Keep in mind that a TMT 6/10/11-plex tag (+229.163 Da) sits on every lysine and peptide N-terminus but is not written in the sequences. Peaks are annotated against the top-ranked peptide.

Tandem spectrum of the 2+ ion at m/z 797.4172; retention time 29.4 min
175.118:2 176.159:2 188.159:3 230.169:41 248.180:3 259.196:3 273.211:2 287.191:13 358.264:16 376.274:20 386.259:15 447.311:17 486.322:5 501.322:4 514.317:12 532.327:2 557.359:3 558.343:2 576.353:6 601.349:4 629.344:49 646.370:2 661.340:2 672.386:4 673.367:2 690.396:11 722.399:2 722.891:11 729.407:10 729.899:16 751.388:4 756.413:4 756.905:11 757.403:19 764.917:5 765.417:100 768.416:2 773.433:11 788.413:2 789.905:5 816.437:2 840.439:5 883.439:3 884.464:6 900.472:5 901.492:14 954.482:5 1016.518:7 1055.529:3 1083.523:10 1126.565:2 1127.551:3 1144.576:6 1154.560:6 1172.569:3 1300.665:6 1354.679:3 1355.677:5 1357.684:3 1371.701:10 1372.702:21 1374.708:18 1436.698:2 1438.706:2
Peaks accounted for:
y1 376.274
y2 447.311
y3 576.353
y4 690.396
b1 287.191
b2 386.259
b3 514.317
b4 629.344
b5 757.403
y3-H2O 558.343
y4-H2O 672.386
y4-NH3 673.367
y5-CH4SO 773.433
y6-CH4SO 901.492
y7-CH4SO 1016.518
y8-CH4SO 1144.576
b6-CH4SO 840.439
b7-CH4SO 954.482
b8-CH4SO 1083.523
b9-CH4SO 1154.560
a1 259.196
a2 358.264
a3 486.322
a4 601.349
a5 729.407
p-CH4SO 2+ 765.417
p-H2O 2+ 788.413
tag ion 230.169
Best hit: GVQDQM(+15.99)NEAK - very high
Modifications: oxidation on M6
Formula: C60[13C]8H114N16[15N]2O23S
Calculated monoisotopic mass: 1592.8234 Da
Backbone bonds with an ion: 9 of 9
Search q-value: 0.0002
Protein match: Short stop, isoform H (shot, A1Z9J3)
Taxon: Drosophila melanogaster
Measured neutral mass: 1592.820 Da
Stretches of unproven order: none

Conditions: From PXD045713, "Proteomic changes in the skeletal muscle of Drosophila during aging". The analysed material came from Drosophila melanogaster. The sample: run type: fraction series; strain: w1118; material: thorax (skeletal muscle), male; mixed conditions: age 1 week and 8 weeks; fraction: 5. The digestion used trypsin. Fragmentation: HCD; instrument: Orbitrap Fusion.